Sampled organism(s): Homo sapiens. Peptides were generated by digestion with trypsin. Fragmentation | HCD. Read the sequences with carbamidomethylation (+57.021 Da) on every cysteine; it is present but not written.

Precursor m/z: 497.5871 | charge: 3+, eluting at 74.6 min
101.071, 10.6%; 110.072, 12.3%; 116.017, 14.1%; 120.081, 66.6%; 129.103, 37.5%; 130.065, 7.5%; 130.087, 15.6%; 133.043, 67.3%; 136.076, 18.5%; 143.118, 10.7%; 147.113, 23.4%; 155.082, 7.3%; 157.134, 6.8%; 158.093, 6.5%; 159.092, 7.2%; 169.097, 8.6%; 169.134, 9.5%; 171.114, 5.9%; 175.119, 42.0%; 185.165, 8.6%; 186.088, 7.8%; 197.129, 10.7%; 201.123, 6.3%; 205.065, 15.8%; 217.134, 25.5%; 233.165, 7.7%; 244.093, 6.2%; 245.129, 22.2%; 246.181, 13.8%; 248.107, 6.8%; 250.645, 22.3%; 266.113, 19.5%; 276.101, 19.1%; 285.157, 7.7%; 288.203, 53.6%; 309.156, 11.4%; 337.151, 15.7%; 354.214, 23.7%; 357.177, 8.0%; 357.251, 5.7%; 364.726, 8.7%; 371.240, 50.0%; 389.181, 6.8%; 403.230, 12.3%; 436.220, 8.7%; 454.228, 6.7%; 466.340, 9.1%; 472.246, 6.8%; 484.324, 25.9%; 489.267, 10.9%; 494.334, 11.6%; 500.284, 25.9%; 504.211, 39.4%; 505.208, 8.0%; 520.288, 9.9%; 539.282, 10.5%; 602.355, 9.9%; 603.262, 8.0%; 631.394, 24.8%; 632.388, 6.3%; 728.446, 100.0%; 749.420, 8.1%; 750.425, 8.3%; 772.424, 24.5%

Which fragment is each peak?
* 175.12 = y1
* 371.24 = y3
* 484.32 = y4
* 631.39 = y5
* 728.45 = y6
* 364.73 = y6++
* 205.07 = b2
* 276.10 = b3
* 389.18 = b4
* 504.21 = b5
* 158.09 = y1-NH3
* 354.21 = y3-NH3
* 539.28 = b6-CH4SO
* 248.11 = a3
* 357.18 = internal GALD
* 120.08 = imm F
* 133.04 = imm C(cam)

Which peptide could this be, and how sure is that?
M(+15.99)GALDVCPFIPVR
Probability: 99%
Other candidates: none

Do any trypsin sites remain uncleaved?
It has none.